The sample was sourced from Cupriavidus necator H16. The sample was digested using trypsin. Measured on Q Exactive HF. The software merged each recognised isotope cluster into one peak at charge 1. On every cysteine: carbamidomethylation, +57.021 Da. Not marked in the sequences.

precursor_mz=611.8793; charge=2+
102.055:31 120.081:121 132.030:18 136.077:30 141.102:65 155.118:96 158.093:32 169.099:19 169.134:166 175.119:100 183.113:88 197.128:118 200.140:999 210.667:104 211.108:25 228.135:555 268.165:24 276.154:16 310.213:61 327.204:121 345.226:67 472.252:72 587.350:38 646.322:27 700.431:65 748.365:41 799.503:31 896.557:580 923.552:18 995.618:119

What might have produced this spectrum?
NIVPVLIEGLR
How sure: very high, 99%
Competing matches: none close

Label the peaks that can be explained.
175.119 y1 | 345.226 y3 | 587.350 y5 | 700.431 y6 | 799.503 y7 | 896.557 y8 | 995.618 y9 | 228.135 b2 | 327.204 b3 | 158.093 y1-17 | 211.108 b2-17 | 200.140 a2 | 169.134 internal VP-28 | 197.128 internal VP | 310.213 internal IVP | 102.055 imm E

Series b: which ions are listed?
b2 and b3.

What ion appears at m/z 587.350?
mz=587.350; ion=y5; description=the last 5 residues (IEGLR), charge 1+

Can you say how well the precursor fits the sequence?
Calculated m/z 611.8795 implies an error of -0.4 ppm.